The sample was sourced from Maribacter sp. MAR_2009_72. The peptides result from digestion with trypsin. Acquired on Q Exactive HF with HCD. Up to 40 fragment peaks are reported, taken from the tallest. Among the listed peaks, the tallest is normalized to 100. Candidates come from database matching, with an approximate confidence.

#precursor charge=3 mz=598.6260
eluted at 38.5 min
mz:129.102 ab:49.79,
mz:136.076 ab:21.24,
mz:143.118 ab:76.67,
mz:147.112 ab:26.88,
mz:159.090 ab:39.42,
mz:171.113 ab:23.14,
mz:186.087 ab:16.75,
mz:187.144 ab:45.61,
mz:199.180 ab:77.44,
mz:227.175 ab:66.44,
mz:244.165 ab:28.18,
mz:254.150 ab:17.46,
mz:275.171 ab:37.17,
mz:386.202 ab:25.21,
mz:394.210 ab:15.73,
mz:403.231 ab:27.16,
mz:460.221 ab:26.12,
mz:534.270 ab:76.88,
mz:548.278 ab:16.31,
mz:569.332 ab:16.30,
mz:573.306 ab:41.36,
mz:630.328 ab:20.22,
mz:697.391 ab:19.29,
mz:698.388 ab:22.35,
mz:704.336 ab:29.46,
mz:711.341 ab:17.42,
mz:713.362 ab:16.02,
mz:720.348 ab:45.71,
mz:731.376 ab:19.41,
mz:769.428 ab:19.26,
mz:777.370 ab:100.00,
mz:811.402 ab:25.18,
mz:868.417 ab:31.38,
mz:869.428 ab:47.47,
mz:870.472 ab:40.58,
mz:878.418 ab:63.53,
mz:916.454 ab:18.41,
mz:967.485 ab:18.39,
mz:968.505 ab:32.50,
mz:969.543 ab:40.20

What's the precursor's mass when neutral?
Taking the proton mass 1.00728 off the m/z and then multiplying by 3 gives 1792.856 Da.

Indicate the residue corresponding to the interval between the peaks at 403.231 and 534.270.
Gap 131.039: methionine (M), residue mass 131.040.

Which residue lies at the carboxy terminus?
Lysine, written K.

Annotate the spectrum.
129.102 → y1-H2O
143.118 → internal IG-CO
147.112 → y1
159.090 → immonium W
171.113 → internal IG
186.087 → internal GQ
275.171 → y3
386.202 → y4-NH3
403.231 → y4
460.221 → b4
534.270 → y5
573.306 → b5
630.328 → b6
713.362 → b7-H2O
720.348 → y6
731.376 → b7
777.370 → y7
878.418 → y8
916.454 → b9

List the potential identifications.
1. KAEMIGTGQTGWMQGAK, confident

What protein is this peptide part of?
Uncharacterized conserved protein, NAD-dependent epimerase/dehydratase family (SAMN05192545_2471, A0ABY0UNY5, Maribacter dokdonensis), residues 193 to 209 (shared; other genes: 1).